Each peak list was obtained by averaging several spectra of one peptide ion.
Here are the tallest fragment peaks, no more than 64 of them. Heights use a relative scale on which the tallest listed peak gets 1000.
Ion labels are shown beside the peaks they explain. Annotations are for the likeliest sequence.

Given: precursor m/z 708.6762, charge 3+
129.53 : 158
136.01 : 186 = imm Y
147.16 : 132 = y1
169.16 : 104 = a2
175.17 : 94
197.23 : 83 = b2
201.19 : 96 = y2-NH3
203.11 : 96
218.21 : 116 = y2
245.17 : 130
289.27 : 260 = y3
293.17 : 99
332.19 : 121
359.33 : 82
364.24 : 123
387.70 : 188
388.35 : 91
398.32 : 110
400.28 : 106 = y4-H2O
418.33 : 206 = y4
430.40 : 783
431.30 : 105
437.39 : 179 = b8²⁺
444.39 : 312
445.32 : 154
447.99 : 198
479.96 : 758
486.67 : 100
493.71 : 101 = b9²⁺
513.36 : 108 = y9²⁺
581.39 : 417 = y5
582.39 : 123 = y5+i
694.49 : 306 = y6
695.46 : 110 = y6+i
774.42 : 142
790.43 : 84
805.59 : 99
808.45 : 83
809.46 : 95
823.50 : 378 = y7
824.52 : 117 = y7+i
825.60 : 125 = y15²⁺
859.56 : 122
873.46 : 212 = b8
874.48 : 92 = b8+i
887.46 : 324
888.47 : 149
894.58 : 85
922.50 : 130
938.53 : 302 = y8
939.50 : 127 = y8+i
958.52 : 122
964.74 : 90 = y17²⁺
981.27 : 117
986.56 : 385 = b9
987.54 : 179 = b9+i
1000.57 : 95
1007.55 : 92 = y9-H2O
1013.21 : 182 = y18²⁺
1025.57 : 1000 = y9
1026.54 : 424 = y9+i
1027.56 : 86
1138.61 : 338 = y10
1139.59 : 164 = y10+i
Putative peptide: VPFMHGM[Oxidation]GLISDELYEAAK
ID confidence: more likely than not
Alternatives: VPFM[Oxidation]HGMGLISDELYEAAK (less likely)
The peaks do not settle the modification site.

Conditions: The biological source of the sample is Zea mays. Which fragmentation method? HCD. MS2 resolution: low (0.5 m/z tolerance).